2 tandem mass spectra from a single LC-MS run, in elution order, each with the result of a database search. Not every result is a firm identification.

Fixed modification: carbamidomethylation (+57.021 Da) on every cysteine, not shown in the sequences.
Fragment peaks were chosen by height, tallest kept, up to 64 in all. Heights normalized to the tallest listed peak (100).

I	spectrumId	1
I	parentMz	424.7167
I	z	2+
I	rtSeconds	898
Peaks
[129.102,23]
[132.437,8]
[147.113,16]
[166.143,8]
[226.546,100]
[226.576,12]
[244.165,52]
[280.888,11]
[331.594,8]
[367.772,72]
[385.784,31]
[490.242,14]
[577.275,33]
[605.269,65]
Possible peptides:
* DGRFEPK: 55%
Measured neutral mass: 847.419 Da
Annotated peaks:
b5 605.269
y2 244.165
a5 577.275
y1-H2O 129.102
y1 147.113
internal GRFE 490.242

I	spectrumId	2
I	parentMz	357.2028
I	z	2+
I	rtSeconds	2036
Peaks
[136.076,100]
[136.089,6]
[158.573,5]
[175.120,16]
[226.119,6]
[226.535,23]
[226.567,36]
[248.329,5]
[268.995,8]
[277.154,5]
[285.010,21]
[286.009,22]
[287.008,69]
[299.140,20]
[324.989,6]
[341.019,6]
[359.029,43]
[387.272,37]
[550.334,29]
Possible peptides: no reliable match
Measured neutral mass: 712.391 Da

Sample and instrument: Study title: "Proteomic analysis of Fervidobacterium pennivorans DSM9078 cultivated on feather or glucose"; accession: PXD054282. Sampled organism(s): Fervidobacterium pennivorans DSM 9078. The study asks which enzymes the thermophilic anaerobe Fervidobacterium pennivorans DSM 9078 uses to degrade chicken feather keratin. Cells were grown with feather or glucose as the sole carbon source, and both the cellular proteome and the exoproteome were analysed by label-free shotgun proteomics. Proteins were extracted by bead-beating, briefly run into SDS-PAGE as a single band, alkylated and digested with trypsin. Peptides were analysed on an Orbitrap Exploris 480 in data-dependent mode and quantified by spectral counting. Sample conditions: strain: DSM 9078; genome: CP003260. Digested with trypsin. The mass spectrometer was Orbitrap Exploris 480.